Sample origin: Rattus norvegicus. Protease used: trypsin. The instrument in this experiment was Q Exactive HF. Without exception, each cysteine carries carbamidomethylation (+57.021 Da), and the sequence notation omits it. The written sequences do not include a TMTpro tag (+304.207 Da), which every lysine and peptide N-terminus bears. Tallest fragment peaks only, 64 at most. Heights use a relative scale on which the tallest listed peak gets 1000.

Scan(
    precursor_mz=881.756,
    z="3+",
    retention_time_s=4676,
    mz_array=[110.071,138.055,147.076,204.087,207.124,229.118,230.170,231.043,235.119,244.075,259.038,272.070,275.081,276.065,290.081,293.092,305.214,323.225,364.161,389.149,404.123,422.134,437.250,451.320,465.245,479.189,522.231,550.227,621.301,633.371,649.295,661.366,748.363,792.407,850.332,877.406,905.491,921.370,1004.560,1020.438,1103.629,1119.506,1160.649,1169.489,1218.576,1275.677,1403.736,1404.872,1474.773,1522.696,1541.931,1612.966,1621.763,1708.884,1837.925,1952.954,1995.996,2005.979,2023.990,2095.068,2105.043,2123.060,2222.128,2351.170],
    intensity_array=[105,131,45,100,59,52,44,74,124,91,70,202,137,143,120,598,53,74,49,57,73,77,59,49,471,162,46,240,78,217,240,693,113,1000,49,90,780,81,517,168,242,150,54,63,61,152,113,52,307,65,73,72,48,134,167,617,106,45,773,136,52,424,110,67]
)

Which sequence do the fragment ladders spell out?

For precursor m/z 881.756 and charge 3+: neutral mass 2642.246 Da.

y series, reading in from the C-terminus, initial value water plus a proton (19.018):
y2 293.092: +274.074 = possibly C(+57.02) + N
y3 422.134: +129.042 = E
y 1169.489: +747.355 = a gap, not read here
Whole peptide (MH+) minus the last y ion: 1473.76 = a gap, not read here

b ions in order from the N-terminus, measured from a proton (1.007):
b1 465.245: +464.238 = C(+57.02) with the terminal +304.21
b3 661.366: +196.121 = possibly P + V
b4 792.407: +131.041 = M
b5 905.491: +113.084 = L/I
b6 1004.560: +99.069 = V
b7 1103.629: +99.069 = V
b8 1160.649: +57.020 = G
b9 1275.677: +115.028 = D
b10 1403.736: +128.059 = Q
b11 1474.773: +71.037 = A
b13 1708.884: +234.111 = possibly A + Y, or F + S, or H + P
b14 1837.925: +129.041 = E
b15 1952.954: +115.029 = D
b16 2023.990: +71.036 = A
b17 2123.060: +99.070 = V
b18 2222.128: +99.068 = V
b19 2351.170: +129.042 = E
Last b ion to whole peptide (MH+, less water): 274.07 = possibly C(+57.02) + N

The steps fix C<196.121>MLVVGDQA<234.111>EDAVVE<274.074>, where a mass stands for residues that they leave open. L is written for L/I.

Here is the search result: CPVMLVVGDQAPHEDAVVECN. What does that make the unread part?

196.121 = PV (calculated 196.121)
234.111 = PH (calculated 234.112)
274.074 = C(cam)N (calculated 274.074)
Peptide mass: 2642.246 Da (calculated).

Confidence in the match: 0.99
Assignments: 110.071 immonium H; 207.124 internal PH-28; 229.118 internal VE; 235.119 internal PH; 272.070 internal EC-18; 275.081 y2-18; 276.065 y2-17; 290.081 internal EC; 293.092 y2; 305.214 tag ion; 364.161 internal PHE; 389.149 internal VEC; 404.123 y3-18; 422.134 y3; 437.250 a1; 465.245 b1; 479.189 internal PHED; 550.227 internal PHEDA; 633.371 a3; 649.295 internal PHEDAV; 661.366 b3; 792.407 b4; 905.491 b5; 1004.560 b6; 1103.629 b7; 1160.649 b8; 1169.489 y10; 1275.677 b9; 1403.736 b10; 1474.773 b11; 1708.884 b13; 1837.925 b14; 1952.954 b15; 1995.996 a16; 2005.979 b16-18; 2023.990 b16; 2095.068 a17; 2105.043 b17-18; 2123.060 b17; 2222.128 b18; 2351.170 b19